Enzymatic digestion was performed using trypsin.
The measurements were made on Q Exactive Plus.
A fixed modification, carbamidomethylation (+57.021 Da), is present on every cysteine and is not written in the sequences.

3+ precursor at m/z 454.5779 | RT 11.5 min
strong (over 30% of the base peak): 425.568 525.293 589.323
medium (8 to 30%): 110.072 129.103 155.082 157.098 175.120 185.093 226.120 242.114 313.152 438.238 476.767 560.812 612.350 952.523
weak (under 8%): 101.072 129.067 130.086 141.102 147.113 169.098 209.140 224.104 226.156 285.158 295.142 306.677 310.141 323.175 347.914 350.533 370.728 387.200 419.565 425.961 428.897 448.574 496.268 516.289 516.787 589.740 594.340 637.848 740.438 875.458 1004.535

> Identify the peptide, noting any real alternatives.
SPGAPPDKPKPDR
Probability correct: 99%

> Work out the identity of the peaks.
y1 (175.120), y3 (387.200), y5 (612.350), y5(2+) (306.677), y6 (740.438), y6(2+) (370.728), y8 (952.523), y8(2+) (476.767), y9(2+) (525.293), y10(2+) (560.812), y11(2+) (589.323), y12(2+) (637.848), y12(3+) (425.568), b2 (185.093), b3 (242.114), b4 (313.152), y5-18 (594.340), y9-18(2+) (516.289), b3-18 (224.104), b4-18 (295.142), a2 (157.098), a4 (285.158), parent-18(3+) (448.574), int(GA-28) (101.072), int(GA) (129.067), int(AP-28) (141.102), int(PG) (155.082), int(AP) (169.098), int(PGA) (226.120), int(KP) (226.156), int(PPD) (310.141), int(PGAP) (323.175), int(PPDK) (438.238), y9-18(2+)+i (516.787)